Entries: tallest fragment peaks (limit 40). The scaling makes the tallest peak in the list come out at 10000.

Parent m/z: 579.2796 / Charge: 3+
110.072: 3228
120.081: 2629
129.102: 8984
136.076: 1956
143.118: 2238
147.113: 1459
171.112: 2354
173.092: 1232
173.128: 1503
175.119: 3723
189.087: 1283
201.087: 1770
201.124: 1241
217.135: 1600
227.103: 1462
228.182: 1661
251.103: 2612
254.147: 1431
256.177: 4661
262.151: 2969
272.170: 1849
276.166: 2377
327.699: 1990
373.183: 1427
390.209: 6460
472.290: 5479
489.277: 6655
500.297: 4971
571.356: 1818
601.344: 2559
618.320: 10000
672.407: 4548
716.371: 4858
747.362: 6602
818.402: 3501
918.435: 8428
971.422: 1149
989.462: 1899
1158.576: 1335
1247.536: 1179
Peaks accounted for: 129.102 is y(1)-H2O+, 143.118 is a(2)+, 147.113 is y(1)+, 171.112 is b(2)+, 489.277 is y(4)+, 618.320 is y(5)+, 747.362 is b(6)+, 818.402 is y(7)+, 918.435 is b(9)+, 989.462 is b(10)+, 1247.536 is b(12)+
Top hit: AVRC[Carbamidomethyl]LM[Oxidation]GGGAEEEGRK [0.90]
Monoisotopic mass: 1734.8141 Da
Precursor error: +1.6 ppm
Backbone bonds with an ion: 7 of 15
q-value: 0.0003
Protein's organism: Brachypodium distachyon
Observed mass: 1734.817 Da
Order not shown by the fragments: A1-V2, R3-M6, E13-R15

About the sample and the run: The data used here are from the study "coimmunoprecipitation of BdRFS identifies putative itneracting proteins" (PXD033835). The sample derives from Brachypodium distachyon. Co-IP eluates run briefly on 12.5% SDS-PAGE, excised as single band, reduced, alkylated, in-gel trypsin digested; nanoLC on C18 PepMap 25 cm, 30 min gradient; Q Exactive HF-X top-15 DDA with HCD. Recorded for this sample: material: leaf; health: healthy; extract: co-immunoprecipitation eluate, in-gel trypsin digest. Cleavage enzyme: trypsin. Where isotope peaks gave a fragment's charge, it was converted to its singly charged m/z.